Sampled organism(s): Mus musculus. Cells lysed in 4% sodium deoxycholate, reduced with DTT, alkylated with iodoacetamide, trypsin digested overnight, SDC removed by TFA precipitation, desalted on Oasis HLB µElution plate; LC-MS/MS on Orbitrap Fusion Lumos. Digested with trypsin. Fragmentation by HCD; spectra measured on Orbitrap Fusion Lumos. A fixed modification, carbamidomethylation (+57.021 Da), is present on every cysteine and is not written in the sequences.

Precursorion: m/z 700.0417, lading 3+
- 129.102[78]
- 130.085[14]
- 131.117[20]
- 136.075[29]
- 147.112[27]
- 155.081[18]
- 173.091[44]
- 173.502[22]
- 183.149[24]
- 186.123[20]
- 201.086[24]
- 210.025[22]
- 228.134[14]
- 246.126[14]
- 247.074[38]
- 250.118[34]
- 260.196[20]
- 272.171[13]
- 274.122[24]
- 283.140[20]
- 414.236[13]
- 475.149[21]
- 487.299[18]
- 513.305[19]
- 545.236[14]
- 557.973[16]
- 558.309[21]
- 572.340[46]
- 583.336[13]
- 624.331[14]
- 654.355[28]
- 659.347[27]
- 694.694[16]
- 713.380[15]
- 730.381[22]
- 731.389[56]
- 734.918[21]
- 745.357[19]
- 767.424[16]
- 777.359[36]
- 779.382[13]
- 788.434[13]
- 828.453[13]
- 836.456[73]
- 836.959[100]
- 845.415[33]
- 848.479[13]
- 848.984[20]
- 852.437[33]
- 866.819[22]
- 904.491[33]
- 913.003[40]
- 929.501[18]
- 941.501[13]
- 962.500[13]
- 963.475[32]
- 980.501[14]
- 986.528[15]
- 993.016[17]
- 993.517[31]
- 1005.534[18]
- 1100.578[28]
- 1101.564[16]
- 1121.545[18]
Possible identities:
  LCENIAGHLKDAQLFIQK (prob. 0.90)
Mods: only the fixed ones
Elemental formula: C93H152N26O27S
Calculated mass: 2097.1041 Da
Mass error: -0.4 ppm
Share of listed intensity explained: 21%
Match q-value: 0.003
Neutral mass: 2097.103 Da
Order not shown by the fragments: N4-I5, A6-Q17
Peaks accounted for: 129.102 is y1-18, 913.003 is y16^2, 904.491 is y16-17^2, 993.517 is y17^2 iso1, 147.112 is y1, 274.122 is b2, 734.918 is y13^2, 848.984 is y15^2 iso1, 993.016 is y17^2, 246.126 is a2, 130.085 is y1-17, 848.479 is y15^2